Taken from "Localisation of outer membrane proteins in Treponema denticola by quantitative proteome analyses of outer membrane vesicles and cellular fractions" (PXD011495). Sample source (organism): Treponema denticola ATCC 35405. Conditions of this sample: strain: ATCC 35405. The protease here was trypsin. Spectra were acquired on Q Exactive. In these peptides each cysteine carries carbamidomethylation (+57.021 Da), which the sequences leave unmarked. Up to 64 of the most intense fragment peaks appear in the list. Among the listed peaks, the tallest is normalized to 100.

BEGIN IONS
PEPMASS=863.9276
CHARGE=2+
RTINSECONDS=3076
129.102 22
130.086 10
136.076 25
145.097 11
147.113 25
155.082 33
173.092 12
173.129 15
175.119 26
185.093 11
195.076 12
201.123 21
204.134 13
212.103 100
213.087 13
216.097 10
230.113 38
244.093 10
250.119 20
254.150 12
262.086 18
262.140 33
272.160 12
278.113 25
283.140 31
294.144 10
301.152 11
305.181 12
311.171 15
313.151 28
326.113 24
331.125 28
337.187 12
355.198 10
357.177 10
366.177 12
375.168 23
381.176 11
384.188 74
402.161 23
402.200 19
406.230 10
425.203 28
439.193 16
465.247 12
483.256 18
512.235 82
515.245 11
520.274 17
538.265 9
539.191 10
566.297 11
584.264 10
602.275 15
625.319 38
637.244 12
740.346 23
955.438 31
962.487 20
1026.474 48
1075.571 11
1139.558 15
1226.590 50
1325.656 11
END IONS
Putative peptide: ATQTVSIASQDISYDK, probability 99%
Mods: none | Elemental formula: C73H119N19O29 | Precursor error: -0.8 ppm | Share of listed intensity explained: 67% | Bond coverage: 13 of 15 | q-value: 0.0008 | Organism: Treponema denticola | Precursor neutral mass: 1725.841 Da | Stretches of unproven order: A1-T2, S9-Q10
Peak assignments: 129.102 y1-H2O, 130.086 y1-NH3, 136.076 immonium Y, 145.097 a2, 147.113 y1, 155.082 b2-H2O, 173.092 b2, 173.129 int. TV-CO, 201.123 int. TV, 212.103 int. TQ-H2O, 216.097 int. SQ, 230.113 int. TQ, 244.093 int. QD, 254.150 int. SIA-H2O, 262.140 y2, 272.160 int. SIA, 283.140 b3-H2O, 301.152 b3, 331.125 int. SQD, 357.177 int. QDI, 384.188 b4-H2O, 402.161 int. ASQD, 402.200 b4, 425.203 y3, 483.256 b5-H2O, 512.235 y4, 625.319 y5, 740.346 y6, 955.438 y8, 1026.474 y9, 1139.558 y10, 1226.590 y11, 1325.656 y12